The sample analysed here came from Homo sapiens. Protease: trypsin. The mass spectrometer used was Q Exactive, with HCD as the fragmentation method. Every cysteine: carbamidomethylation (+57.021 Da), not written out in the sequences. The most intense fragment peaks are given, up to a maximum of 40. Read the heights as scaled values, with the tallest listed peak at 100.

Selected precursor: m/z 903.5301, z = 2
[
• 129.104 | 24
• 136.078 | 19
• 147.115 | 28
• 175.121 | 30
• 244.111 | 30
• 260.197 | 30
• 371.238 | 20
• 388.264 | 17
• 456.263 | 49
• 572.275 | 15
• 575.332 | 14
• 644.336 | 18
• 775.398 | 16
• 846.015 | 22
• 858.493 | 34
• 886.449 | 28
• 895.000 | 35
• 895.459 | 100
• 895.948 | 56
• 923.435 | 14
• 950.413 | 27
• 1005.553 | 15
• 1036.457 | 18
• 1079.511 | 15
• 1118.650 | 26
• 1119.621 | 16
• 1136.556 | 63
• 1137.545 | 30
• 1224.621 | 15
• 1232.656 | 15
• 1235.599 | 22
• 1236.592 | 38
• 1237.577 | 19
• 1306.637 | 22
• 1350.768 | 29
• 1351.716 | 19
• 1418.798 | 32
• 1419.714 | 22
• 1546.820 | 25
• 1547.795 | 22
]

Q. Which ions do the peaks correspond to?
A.
ion	m/z
y1 +K	147.115
y2 +L	260.197
y3 +Q	388.264
y12	1350.768
y15++ +ALR	846.015
b4	456.263
b9	1005.553
b10 +I	1118.650
b11 +N	1232.656
b13 +SV	1418.798
b14 +Q	1546.820
y1-H2O	129.104
y3-NH3	371.238
precursor-NH3++	895.000

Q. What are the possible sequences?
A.
1. DALRPPLQNINSVQLK | 99%

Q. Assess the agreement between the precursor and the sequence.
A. Error +16.4 ppm vs. calculated m/z 903.5152.